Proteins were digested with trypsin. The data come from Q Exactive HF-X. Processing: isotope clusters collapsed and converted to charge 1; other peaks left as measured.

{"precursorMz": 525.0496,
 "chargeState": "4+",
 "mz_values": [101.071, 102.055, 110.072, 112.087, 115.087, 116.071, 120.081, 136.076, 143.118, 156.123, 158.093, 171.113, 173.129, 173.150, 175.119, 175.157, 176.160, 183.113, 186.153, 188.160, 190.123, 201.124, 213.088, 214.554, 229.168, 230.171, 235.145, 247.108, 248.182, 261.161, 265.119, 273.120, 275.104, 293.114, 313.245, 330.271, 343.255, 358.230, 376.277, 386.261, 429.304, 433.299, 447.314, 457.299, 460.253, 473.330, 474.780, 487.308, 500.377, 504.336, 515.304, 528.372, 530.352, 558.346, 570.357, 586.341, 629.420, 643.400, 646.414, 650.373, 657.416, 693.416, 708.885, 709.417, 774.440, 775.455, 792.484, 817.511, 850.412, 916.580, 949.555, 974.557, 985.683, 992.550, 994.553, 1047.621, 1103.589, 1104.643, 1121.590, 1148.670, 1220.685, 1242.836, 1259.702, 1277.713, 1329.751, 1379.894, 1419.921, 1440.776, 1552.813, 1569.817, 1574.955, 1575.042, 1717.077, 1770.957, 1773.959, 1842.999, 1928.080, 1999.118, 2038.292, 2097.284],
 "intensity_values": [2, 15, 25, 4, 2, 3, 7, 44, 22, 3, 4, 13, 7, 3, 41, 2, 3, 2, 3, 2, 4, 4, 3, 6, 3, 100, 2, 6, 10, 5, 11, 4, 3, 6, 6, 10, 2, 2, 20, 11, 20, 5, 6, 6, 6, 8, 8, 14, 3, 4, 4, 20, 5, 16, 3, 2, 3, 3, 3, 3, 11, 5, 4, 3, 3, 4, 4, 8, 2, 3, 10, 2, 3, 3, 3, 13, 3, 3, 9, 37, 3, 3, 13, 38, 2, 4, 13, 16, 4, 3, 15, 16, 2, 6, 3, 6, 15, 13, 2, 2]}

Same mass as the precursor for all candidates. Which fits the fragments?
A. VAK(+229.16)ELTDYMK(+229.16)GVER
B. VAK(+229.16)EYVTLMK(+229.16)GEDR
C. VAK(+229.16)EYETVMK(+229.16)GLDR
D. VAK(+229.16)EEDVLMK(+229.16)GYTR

C

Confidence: 99%
Peak annotations: 175.119 is y1, 460.253 is y4, 817.511 is y5, 474.780 is y6^2, 1047.621 is y7, 1148.670 is y8, 1277.713 is y9, 1440.776 is y10, 1569.817 is y11, 171.113 is b2, 528.372 is b3, 657.416 is b4, 158.093 is y1-17, 273.120 is y2-17, 515.304 is y7-18^2, 1259.702 is y9-18, 143.118 is a2, 500.377 is a3, 629.420 is a4, 558.346 is AK(+229.16)E internal, 643.400 is K(+229.16)GLD internal, 650.373 is K(+229.16)EY internal, 102.055 is imm(E), 112.087 is imm(R-17), 136.076 is imm(Y), 230.171 is cleaved tag